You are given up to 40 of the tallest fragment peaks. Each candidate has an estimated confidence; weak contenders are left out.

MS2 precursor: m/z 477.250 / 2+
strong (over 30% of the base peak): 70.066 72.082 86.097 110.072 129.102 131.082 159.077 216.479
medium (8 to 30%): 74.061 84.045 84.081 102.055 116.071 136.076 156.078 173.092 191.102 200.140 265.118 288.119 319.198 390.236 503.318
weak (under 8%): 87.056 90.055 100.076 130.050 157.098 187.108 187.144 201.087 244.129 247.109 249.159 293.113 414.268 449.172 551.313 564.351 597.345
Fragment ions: 90.06 is y1 +A, 191.10 is y2 +T, 319.20 is y3 +K, 390.24 is y4 +A, 503.32 is y5 +L, 159.08 is b2 +SA, 288.12 is b3 +E, 173.09 is y2-H2O, 187.11 is y4-NH3++, 131.08 is a2, 414.27 is internal LAKT, 74.06 is Imm-T, 84.05 is Imm-E-H2O, 84.08 is Imm-K-NH3, 86.10 is Imm-L/I, 102.06 is Imm-E, 136.08 is Imm-Y
Peptide call: SAEYLAKTA
Probability: 0.99
Mods: none; Formula: C42H68N10O15; Intensity explained: 47%; Cleavages seen: 7 of 8; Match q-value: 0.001; Protein: Larval cuticle protein LCP-30 (HERILL_LOCUS123, A0A7R8YL41); Protein positions: 232-240; Neutral mass: 952.485 Da

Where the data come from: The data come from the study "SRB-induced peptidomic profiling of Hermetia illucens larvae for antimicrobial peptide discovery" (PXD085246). The origin of the sample is Hermetia illucens. Whole larvae collected 24 h after injection were ground in liquid nitrogen and lysed in 8 M urea with protease inhibitor, sonicated and centrifuged; peptides were collected by ultrafiltration and analysed by EASY-nLC 1200 nanoLC-MS/MS on a Q Exactive HF-X. Sample details: material: whole larvae; time: fifth-instar larvae, 24 h after challenge; treatment: untreated control; extract: 8 M urea lysate, ultrafiltration filtrate (peptides). The experiment did not involve protease digestion of the sample. Spectra were recorded on Q Exactive HF-X using HCD fragmentation.